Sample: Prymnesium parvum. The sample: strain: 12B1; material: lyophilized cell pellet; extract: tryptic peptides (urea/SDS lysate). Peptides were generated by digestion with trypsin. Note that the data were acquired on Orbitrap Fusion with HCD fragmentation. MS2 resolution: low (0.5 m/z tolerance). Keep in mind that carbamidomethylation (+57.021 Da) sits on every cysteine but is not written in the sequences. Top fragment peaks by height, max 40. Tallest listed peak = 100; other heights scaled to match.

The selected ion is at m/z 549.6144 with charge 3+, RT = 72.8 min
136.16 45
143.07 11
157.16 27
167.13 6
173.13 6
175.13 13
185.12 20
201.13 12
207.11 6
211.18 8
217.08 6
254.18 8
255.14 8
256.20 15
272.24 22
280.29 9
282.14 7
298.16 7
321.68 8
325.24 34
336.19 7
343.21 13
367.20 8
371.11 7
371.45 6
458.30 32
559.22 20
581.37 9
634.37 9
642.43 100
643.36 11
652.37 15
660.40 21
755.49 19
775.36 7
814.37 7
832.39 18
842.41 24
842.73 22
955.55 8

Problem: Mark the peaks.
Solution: y(1) (175.13), y(2) (272.24), y(3) (371.45), y(4) (458.30), y(5) (559.22), y(5)^2+ (280.29), y(6) (660.40), y(7) (775.36), y(8) (832.39), b(2) (185.12), b(3) (282.14), b(6) (581.37), b(7) (652.37), y(6)-H2O (642.43), y(8)-H2O (814.37), b(2)-H2O (167.13), b(7)-H2O (634.37), a(2) or y(1)-H2O (157.16), a(3) or y(2)-H2O (254.18), immonium Y (136.16)

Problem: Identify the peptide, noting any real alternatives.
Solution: SPPSIVAYGDTTSVPR, probability 0.99

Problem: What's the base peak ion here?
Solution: m/z 642.43 represents y(6)-H2O, namely the last 6 residues (TTSVPR), charge 1+ after loss of water.

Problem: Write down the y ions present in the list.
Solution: y1, y2, y3, y4, y5, y6, y7 and y8.